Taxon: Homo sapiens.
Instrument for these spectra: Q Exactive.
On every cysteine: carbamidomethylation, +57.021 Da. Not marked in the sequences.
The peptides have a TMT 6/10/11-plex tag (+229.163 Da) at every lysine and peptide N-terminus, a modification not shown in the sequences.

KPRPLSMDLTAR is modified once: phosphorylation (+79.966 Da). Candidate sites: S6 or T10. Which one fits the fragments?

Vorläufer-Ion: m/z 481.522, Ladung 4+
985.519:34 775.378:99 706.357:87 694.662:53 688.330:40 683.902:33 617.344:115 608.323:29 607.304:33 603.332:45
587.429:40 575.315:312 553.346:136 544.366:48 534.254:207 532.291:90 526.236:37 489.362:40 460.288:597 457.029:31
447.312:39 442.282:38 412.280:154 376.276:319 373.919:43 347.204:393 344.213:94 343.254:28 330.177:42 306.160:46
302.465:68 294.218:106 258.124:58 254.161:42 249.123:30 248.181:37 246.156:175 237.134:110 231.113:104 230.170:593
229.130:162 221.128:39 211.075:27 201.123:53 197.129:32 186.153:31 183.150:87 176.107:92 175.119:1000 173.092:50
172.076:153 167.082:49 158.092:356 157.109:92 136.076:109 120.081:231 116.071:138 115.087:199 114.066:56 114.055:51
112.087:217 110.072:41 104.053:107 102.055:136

So it is S6: KPRPLS(ph)MDLTAR. The observation of y3+ at 347.204, y4+ at 460.288 and y5+ at 575.315 is consistent with S6 and inconsistent with T10.

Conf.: 0.99
Peak identities:
- 104.05: imm. M
- 112.09: imm. R-NH3
- 157.11: y1-H2O+
- 158.09: y1-NH3+
- 173.09: int TA
- 175.12: y1+
- 229.13: y2-NH3+
- 230.17: tag ion
- 246.16: y2+
- 254.16: int PR
- 294.22: b1++
- 330.18: y3-NH3+
- 347.20: y3+
- 412.28: b3-NH3++
- 442.28: y4-H2O+
- 457.03: prec-H3PO4++++
- 460.29: y4+
- 575.32: y5+
- 587.43: b1+
- 706.36: y6+
- 775.38: y7-H3PO4+
- 985.52: y9-H3PO4+